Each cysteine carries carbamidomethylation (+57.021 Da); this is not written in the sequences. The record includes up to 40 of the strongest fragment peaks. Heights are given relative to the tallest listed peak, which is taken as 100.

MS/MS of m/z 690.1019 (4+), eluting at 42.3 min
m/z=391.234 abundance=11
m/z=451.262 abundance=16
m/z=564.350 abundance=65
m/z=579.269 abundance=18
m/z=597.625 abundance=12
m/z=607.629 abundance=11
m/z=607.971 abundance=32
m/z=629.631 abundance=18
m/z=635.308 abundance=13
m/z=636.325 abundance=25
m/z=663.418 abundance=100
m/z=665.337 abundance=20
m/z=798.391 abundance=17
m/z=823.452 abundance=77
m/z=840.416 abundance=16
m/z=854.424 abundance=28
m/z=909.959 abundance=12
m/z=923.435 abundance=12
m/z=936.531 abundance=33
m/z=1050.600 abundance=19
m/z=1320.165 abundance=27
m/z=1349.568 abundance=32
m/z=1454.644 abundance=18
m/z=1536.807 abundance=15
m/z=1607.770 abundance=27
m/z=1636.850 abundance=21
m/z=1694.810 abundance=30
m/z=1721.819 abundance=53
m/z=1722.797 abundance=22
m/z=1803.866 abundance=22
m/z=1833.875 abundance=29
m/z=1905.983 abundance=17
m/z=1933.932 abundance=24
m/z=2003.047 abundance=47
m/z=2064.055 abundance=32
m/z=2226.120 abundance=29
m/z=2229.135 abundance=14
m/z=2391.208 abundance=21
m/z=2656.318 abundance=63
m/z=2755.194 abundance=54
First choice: VPGLYYFVYHASHTAN[+0.9840]LCVLLYR
Match confidence: 55%
Peak assignments:
m/z=391.234 abundance=11 assignment=?
m/z=451.262 abundance=16 assignment=y3
m/z=564.350 abundance=65 assignment=y4
m/z=579.269 abundance=18 assignment=?
m/z=597.625 abundance=12 assignment=?
m/z=607.629 abundance=11 assignment=?
m/z=607.971 abundance=32 assignment=?
m/z=629.631 abundance=18 assignment=?
m/z=635.308 abundance=13 assignment=?
m/z=636.325 abundance=25 assignment=?
m/z=663.418 abundance=100 assignment=y5
m/z=665.337 abundance=20 assignment=y22 4+
m/z=798.391 abundance=17 assignment=?
m/z=823.452 abundance=77 assignment=y6
m/z=840.416 abundance=16 assignment=b7
m/z=854.424 abundance=28 assignment=y21 3+
m/z=909.959 abundance=12 assignment=y15 2+
m/z=923.435 abundance=12 assignment=?
m/z=936.531 abundance=33 assignment=y7
m/z=1050.600 abundance=19 assignment=?
m/z=1320.165 abundance=27 assignment=?
m/z=1349.568 abundance=32 assignment=?
m/z=1454.644 abundance=18 assignment=?
m/z=1536.807 abundance=15 assignment=?
m/z=1607.770 abundance=27 assignment=?
m/z=1636.850 abundance=21 assignment=?
m/z=1694.810 abundance=30 assignment=?
m/z=1721.819 abundance=53 assignment=?
m/z=1722.797 abundance=22 assignment=?
m/z=1803.866 abundance=22 assignment=b16-H2O
m/z=1833.875 abundance=29 assignment=?
m/z=1905.983 abundance=17 assignment=?
m/z=1933.932 abundance=24 assignment=?
m/z=2003.047 abundance=47 assignment=?
m/z=2064.055 abundance=32 assignment=?
m/z=2226.120 abundance=29 assignment=?
m/z=2229.135 abundance=14 assignment=?
m/z=2391.208 abundance=21 assignment=?
m/z=2656.318 abundance=63 assignment=?
m/z=2755.194 abundance=54 assignment=?

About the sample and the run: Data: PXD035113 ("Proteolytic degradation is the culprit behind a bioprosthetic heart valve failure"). Taxonomy: Homo sapiens. Proteins were cut into peptides with trypsin. The data come from maXis.